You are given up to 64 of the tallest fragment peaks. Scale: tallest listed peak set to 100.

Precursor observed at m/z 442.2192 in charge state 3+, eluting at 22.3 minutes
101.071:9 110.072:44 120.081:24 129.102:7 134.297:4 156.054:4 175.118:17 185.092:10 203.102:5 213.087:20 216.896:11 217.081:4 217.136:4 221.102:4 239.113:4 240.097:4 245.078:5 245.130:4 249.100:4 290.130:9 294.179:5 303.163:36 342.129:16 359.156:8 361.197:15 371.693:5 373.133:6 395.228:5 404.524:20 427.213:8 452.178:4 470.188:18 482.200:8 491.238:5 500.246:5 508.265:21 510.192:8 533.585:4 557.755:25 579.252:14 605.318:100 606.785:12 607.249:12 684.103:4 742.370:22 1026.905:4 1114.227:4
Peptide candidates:
* LPDEQHPFWR [0.99]
Intensity explained: 76%
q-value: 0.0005
Neutral mass: 1323.636 Da
Order taken from the database: E4-Q5
What each peak is:
175.118: y1
361.197: y2
508.265: y3
605.318: y4
303.163: y4^2
742.370: y5
371.693: y5^2
500.246: y7^2
557.755: y8^2
404.524: y9^3
491.238: y3-17
185.092: int. PD-28
213.087: int. PD
217.081: int. DE-28
245.078: int. DE
342.129: int. PDE
373.133: int. DEQ
470.188: int. PDEQ
510.192: int. DEQH
607.249: int. PDEQH
101.071: imm Q
110.072: imm H
120.081: imm F

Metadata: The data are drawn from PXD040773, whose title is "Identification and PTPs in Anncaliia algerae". Organism of origin: Anncaliia algerae. Sample conditions: material: purified polar tubes from germinated spores; extract: sequential extract: 2.5% SDS, then 2.5% SDS with 100 mM DTT. Proteolytic enzyme: trypsin. Data were collected with HCD fragmentation on Q Exactive HF.